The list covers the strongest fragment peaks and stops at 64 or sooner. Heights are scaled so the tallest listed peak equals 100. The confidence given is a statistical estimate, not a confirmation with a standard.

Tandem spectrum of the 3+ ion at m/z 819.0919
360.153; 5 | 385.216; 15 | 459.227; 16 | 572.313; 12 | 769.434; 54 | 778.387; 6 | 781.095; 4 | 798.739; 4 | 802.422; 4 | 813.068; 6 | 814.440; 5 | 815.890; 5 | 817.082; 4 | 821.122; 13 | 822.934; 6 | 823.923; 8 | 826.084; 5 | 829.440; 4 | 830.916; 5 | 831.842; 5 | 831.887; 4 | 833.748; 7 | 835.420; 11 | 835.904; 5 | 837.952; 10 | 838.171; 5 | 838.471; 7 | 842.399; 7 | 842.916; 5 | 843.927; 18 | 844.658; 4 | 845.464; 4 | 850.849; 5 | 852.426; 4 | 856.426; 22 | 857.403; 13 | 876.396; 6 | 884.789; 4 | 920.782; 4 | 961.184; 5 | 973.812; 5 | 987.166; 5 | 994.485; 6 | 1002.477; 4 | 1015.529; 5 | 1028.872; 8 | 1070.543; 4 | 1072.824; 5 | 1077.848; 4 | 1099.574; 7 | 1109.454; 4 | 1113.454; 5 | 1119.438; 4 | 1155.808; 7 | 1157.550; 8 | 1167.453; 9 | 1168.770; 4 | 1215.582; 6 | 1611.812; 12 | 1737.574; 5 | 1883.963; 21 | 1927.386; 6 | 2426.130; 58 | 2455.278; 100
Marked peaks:
| m/z | ion |
|---|---|
| 769.434 | y(8)+ |
| 385.216 | y(8)++ |
| 1099.574 | y(11)+ |
| 829.440 | y(17)++ |
| 1883.963 | y(19)+ |
| 360.153 | b(3)+ |
| 459.227 | b(4)+ |
| 572.313 | b(5)+ |
| 2455.278 | precursor+ |
Potential peptides:
#1 MIDVIPEGTSTLVC[+57.0215]GLPGIGNVGR [0.90]
Modified residues: carbamidomethylation on C14 | Calculated monoisotopic mass: 2454.2611 Da | Mass error: -2.9 ppm | Share of listed intensity explained: 37% | Observed mass: 2454.254 Da | Order not fixed by the main ion series: M1-D3, P6-E7, G8-V13, C14-L16, P17-R24

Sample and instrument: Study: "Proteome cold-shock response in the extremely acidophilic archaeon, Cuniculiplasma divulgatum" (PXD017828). Sample species: Cuniculiplasma divulgatum. Cells bead-beaten in ammonium bicarbonate with protease inhibitors; RapiGest denaturation, DTT/iodoacetamide, overnight trypsin digestion; glycophosphorylase B standard spiked; nanoACQUITY UPLC with SYNAPT G2-Si label-free quantification. Conditions of this sample: strain: S5 (JCM 30642T); material: cells; medium: modified DSMZ medium 88. Proteins were digested with trypsin.